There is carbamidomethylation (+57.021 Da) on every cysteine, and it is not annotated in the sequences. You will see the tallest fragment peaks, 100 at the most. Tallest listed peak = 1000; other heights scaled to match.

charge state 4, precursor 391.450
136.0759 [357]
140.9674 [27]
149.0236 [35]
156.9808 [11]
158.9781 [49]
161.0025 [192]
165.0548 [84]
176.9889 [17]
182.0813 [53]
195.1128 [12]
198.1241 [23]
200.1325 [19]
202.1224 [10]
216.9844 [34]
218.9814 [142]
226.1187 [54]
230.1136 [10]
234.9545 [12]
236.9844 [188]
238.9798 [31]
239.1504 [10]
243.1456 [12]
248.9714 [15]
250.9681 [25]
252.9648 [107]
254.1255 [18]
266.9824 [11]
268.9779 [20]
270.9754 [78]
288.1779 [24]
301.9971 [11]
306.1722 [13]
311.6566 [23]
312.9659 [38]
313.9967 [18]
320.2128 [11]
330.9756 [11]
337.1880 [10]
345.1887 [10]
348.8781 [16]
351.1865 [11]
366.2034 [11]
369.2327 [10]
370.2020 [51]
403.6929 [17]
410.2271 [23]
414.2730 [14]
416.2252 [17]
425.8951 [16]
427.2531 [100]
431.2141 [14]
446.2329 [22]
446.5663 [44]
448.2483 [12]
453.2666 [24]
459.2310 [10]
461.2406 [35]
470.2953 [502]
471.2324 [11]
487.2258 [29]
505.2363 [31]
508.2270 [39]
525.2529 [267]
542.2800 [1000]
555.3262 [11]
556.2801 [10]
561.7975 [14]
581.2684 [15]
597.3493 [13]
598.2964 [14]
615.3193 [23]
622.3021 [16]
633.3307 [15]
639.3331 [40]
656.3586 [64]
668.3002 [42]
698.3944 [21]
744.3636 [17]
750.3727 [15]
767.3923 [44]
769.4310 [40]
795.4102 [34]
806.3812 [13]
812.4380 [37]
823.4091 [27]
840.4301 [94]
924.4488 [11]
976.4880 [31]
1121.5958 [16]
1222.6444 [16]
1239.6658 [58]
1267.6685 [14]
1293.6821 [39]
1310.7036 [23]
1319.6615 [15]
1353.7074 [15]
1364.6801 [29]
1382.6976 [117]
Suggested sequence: NRRDPQKSRENY (0.99)
Modifications: none | Formula: C63H103N25O22 | Monoisotopic mass: 1561.7710 Da | Bonds covered: 8 of 11 | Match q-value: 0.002 | Protein match: 26S rRNA (cytosine-C(5))-methyltransferase nsun-1 (nsun-1, Q9TYV5) | Location: 175-186 | Protein's organism: Caenorhabditis elegans | Measured neutral mass: 1561.771 Da | Residues whose order the peaks leave open: N1-R3, R9-E10
Peak labels: 136.08 [immonium Y], 182.08 [y1], 198.12 [internal PQ-28], 226.12 [internal PQ], 254.13 [b2-17], 311.66 [b5-17(2+)], 410.23 [b3-17], 427.25 [b3], 448.25 [b7(2+)], 461.24 [b11(3+)], 487.23 [internal SREN], 525.25 [b4-17], 542.28 [b4], 581.27 [y4], 597.35 [internal PQKSR], 622.30 [b5-17], 639.33 [b5], 668.30 [y5], 750.37 [b6-17], 767.39 [b6], 924.45 [y7], 1121.60 [b9-17], 1239.67 [a10], 1267.67 [b10], 1364.68 [b11-17]

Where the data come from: Sampled organism(s): Caenorhabditis elegans. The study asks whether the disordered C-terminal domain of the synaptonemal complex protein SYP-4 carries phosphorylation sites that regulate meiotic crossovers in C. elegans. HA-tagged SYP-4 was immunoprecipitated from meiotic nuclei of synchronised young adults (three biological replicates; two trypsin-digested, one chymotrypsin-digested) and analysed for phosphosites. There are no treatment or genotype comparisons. Digestion: chymotrypsin.